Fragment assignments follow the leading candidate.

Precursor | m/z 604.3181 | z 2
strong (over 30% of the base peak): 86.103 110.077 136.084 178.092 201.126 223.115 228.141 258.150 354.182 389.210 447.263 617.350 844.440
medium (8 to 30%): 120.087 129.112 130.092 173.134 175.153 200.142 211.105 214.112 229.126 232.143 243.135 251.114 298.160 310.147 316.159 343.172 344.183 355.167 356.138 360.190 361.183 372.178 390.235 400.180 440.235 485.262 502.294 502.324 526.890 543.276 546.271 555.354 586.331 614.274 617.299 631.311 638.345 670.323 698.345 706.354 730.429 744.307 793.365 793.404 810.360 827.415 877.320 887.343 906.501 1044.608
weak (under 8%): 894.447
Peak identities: 130.092 is y1-NH3, 223.115 is a2, 258.150 is y2-NH3, 372.178 is y3-NH3, 389.210 is y3, 485.262 is y4-NH3, 502.294 is y4, 617.350 is y5, 706.354 is b6, 730.429 is y6, 827.415 is y7-NH3, 844.440 is y7, 1044.608 is y9
Ranked matches:
#1 YSLNLDLNQK 0.99
Modifications: none | Elemental formula: C53H86N14O18 | Monoisotopic mass: 1206.6245 Da | Mass error: -2.3 ppm | Explained intensity: 23% | Bond coverage: 6 of 9 | Observed mass: 1206.622 Da | Order not fixed by the main ion series: S2-L3, N8-K10

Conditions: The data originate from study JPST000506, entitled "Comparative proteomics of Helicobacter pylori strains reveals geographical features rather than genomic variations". Sample conditions: organism: Helicobacter pylori. enzyme=trypsin.